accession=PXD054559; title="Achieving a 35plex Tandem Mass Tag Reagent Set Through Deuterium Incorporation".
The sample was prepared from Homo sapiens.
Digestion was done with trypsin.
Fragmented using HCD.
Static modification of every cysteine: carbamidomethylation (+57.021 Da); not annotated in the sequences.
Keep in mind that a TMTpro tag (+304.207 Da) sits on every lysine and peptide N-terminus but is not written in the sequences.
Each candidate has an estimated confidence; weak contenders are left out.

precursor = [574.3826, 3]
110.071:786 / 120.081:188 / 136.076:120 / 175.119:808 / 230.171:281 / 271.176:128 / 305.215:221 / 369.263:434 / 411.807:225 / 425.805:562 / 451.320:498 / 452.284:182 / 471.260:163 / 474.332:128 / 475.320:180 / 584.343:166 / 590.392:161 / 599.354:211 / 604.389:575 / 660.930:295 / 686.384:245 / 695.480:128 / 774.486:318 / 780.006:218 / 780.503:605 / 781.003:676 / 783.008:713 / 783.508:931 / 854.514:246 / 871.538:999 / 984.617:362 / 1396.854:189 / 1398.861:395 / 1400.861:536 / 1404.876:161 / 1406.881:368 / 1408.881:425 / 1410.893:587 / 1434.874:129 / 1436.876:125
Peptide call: KLPPYIILR, confident
PTMs: only the fixed ones
Calculated mass: 1720.1260 Da
Share of listed intensity explained: 38%
Bond coverage: 6 of 8
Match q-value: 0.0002
Precursor neutral mass: 1720.126 Da
Order not shown by the fragments: P4-Y5
Peak assignments: 136.076 -> Y immonium | 175.119 -> y1 | 271.176 -> y2-17 | 305.215 -> intact tag | 369.263 -> b1(2+) | 425.805 -> b2(2+) | 471.260 -> int. LPPY | 474.332 -> b3(2+) | 584.343 -> int. PPYII | 604.389 -> b5(2+) | 660.930 -> b6(2+) | 774.486 -> y6 | 854.514 -> y7-17 | 871.538 -> y7 | 984.617 -> y8